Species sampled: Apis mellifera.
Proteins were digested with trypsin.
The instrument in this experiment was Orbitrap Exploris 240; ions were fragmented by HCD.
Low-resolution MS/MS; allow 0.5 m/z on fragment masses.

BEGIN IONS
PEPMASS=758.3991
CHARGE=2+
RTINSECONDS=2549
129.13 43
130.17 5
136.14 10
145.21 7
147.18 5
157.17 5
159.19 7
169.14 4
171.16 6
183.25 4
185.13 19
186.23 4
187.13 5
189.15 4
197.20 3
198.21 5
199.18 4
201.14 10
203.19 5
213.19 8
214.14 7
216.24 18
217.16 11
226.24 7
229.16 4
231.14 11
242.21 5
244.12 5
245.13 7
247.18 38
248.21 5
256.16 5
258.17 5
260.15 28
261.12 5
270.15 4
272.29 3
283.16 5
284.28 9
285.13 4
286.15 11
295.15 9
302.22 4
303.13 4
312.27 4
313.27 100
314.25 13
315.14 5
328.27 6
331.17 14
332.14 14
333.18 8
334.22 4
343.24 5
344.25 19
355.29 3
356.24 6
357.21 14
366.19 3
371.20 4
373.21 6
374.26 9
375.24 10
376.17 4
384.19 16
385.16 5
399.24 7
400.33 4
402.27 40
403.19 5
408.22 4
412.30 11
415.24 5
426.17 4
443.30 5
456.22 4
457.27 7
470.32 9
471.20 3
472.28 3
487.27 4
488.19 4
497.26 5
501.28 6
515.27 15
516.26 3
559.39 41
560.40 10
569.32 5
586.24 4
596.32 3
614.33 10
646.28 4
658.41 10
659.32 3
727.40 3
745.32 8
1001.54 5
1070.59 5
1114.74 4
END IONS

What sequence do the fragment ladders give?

Neutral precursor mass: 1514.784 Da, from m/z 758.3991 at charge 2+.

y ladder as read from the C-terminus, with water plus a proton (19.018) as the base:
y2 247.18: +228.16 = a gap (could be D + L/I, or E + V, or M + P, or N + N, in either order)
y3 375.24: +128.06 = K/Q
y5 559.39: +184.15 = a gap (could be A + L/I, or P + S, in either order)
y6 658.41: +99.02 = V
y ion 1001.54: +343.13 = an unassigned stretch
y ion 1114.74: +113.20 = L/I
From the last y ion to the whole peptide (MH+): 401.05 = an unassigned stretch

The b series is read from the N-terminus and starts from a proton (1.007):
b2 145.21: +144.20 = a gap (could be G + S, in either order)
b3 260.15: +114.94 = D
b4 331.17: +71.02 = A
b5 402.27: +71.10 = A
b6 515.27: +113.00 = L/I
b7 614.33: +99.06 = V
b8 745.32: +130.99 = M

From b 745.32, y 658.41 and the neutral mass: 113.07 = L/I

So far the sequence reads (144.20 Da)DAALVMLV(184.15 Da)(K/Q)(228.16 Da), with masses in place of the unread parts. I and L are not distinguished.

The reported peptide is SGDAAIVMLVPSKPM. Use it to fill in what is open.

- SG: calculated 144.053, observed 144.20
- PS: calculated 184.085, observed 184.15
- PM: calculated 228.093, observed 228.16
The peptide's calculated mass is 1514.784 Da.

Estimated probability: 0.99
Peaks accounted for: b2 = 145.21, y2-H2O = 229.16, b3-H2O = 242.21, y2 = 247.18, b3 = 260.15, b4-H2O = 313.27, b4 = 331.17, y3-H2O = 357.21, a5 = 374.26, y3 = 375.24, b5-H2O = 384.19, b5-H2O iso1 = 385.16, b5 = 402.27, b5 iso1 = 403.19, a6 = 487.27, b6-H2O = 497.26, b6 = 515.27, b6 iso1 = 516.26, y5 = 559.39, y5 iso1 = 560.40, b7-H2O = 596.32, b7 = 614.33, y6 = 658.41, y6 iso1 = 659.32, b8-H2O = 727.40, b8 = 745.32, y9 = 1001.54, y10 = 1114.74